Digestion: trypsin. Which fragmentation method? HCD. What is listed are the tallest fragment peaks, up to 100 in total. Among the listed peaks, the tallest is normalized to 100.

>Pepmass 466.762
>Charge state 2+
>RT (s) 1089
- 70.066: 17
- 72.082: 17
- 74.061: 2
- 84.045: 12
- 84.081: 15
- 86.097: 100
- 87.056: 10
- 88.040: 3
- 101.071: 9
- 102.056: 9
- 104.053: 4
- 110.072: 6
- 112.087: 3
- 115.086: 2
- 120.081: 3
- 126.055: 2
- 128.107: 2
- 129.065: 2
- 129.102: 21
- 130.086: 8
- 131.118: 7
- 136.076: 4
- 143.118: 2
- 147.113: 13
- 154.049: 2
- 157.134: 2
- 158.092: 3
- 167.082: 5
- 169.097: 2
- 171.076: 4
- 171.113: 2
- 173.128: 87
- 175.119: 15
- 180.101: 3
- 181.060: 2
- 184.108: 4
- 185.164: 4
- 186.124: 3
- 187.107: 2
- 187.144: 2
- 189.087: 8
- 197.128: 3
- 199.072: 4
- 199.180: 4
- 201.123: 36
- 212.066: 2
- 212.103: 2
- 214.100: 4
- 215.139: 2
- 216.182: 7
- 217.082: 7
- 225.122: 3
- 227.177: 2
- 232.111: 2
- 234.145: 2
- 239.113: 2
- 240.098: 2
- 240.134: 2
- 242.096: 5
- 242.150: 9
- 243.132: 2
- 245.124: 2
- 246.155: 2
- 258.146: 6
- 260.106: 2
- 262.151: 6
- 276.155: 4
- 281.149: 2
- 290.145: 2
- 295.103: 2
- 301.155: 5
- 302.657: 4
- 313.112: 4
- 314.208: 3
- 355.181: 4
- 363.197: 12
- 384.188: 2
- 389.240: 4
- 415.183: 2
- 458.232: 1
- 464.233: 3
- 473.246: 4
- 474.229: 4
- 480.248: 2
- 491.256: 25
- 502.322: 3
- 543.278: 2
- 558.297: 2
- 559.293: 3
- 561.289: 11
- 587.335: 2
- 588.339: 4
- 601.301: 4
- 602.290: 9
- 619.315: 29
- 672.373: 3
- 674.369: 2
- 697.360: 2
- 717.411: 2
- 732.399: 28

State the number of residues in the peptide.
Residue count: 8.

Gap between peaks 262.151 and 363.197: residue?
With a residue mass of 101.048, threonine (T) matches the gap of 101.046.

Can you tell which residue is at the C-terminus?
Arginine, symbol R.

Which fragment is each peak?
y1 (175.119); y2 (262.151); y3 (363.197); y4 (491.256); y5 (619.315); y6 (732.399); b2 (201.123); b3 (314.208); y1-NH3 (158.092); y2-NH3 (245.124); y4-H2O (473.246); y4-NH3 (474.229); y5-H2O (601.301); y5-NH3 (602.290); y5-H2O++ (301.155); a2 (173.128); internal TS-H2O (171.076); internal TS (189.087); internal LL-CO (199.180); internal LL (227.177); internal LQ (242.150); T immonium (74.061); Q-NH3 immonium (84.045); L/I immonium (86.097); Q immonium (101.071); R-NH3 immonium (112.087)

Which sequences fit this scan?
SLLQQTSR
Assignment confidence: 99%